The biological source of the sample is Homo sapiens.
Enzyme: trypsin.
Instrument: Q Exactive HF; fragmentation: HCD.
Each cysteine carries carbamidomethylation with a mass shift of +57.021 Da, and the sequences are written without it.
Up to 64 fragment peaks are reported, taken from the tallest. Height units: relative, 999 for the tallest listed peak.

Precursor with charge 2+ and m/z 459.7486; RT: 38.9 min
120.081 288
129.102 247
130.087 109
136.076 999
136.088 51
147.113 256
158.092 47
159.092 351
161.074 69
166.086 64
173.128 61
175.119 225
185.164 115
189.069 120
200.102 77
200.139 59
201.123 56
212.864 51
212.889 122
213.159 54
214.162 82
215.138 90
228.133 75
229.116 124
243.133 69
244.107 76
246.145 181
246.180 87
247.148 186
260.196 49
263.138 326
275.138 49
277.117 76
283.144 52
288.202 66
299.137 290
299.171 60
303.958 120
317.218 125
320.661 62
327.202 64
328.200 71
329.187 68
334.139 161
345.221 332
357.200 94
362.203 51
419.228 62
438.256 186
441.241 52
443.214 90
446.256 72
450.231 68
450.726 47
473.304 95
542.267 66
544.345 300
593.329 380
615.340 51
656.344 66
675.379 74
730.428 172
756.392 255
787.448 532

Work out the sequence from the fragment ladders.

The neutral mass is 917.483 Da for the 2+ precursor at m/z 459.7486.

y series, C-terminal residue first, counted from water plus a proton (19.018):
y1 147.113: +128.095 = K
y2 246.180: +99.067 = V
y4 473.304: +227.124 = tentatively A + R, or L/I + N, or Q + V, order unknown
y5 544.345: +71.041 = A
y6 730.428: +186.083 = W
y7 787.448: +57.020 = G
Delta mass, final y ion to intact peptide (MH+): 131.04 = M

Combined: MGWA(227.124 Da)VK. These steps give only the mass of each gap.

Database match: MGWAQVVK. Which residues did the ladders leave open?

227.124: QV, 227.127 by calculation
The peptide's calculated mass is 917.479 Da.

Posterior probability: 99%
Fragment ions:
- 787.448: y_7
- 159.092: W immonium
- 544.345: y_5
- 147.113: y_1
- 129.102: y_1-H2O
- 730.428: y_6
- 189.069: b_2
- 130.087: y_1-NH3
- 473.304: y_4
- 357.200: y_6-NH3^2+
- 246.180: y_2
- 161.074: a_2
- 327.202: internal-QVV
- 299.171: internal-AQV